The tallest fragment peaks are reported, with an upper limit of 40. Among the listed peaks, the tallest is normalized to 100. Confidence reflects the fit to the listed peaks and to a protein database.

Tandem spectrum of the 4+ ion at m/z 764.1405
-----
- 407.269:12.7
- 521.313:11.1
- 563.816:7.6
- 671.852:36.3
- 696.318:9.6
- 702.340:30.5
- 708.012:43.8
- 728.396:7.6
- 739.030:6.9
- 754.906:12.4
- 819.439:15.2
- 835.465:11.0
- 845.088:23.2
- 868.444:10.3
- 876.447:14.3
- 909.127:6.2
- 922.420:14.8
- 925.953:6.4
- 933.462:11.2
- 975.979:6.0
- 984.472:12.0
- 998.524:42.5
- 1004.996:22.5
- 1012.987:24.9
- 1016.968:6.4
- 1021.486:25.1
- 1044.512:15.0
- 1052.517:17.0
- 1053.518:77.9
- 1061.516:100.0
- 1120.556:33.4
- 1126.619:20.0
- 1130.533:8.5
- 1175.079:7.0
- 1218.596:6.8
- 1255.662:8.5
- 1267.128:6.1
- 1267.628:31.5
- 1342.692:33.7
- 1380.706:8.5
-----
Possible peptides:
- VGGPPLPSGGLP(ox)GTDNSDQARDFSLALKDR 0.30
Identified fragments:
868.444  y15²⁺
925.953  y16²⁺ +D
1004.996  y18²⁺ +GT
1061.516  y19²⁺ +P(ox)
708.012  y19³⁺
1175.079  y22²⁺ +GGL
1218.596  y23²⁺ +S
1267.128  y24²⁺ +P
845.088  y24³⁺
521.313  b6
819.439  b10
1052.517  y19-H2O²⁺

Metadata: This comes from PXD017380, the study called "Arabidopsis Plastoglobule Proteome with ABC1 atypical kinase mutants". The sample material stems from Arabidopsis thaliana. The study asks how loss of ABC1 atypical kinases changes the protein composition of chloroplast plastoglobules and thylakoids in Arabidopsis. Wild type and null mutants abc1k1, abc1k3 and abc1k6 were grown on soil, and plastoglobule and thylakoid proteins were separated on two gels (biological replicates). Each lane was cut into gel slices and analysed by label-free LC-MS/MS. Thylakoids pelleted from leaf homogenate; plastoglobules released by sonication and floated on sucrose, lyophilized; SDS-PAGE, lanes cut into 7 or 9 slices, in-gel trypsin digestion; label-free nano-LC-MS/MS on Q Exactive. Sample conditions: strain: Col-0; time: 2.5 weeks growth; medium: soil, 16 hour photoperiod. Proteins were proteolysed with trypsin. Which instrument? Q Exactive.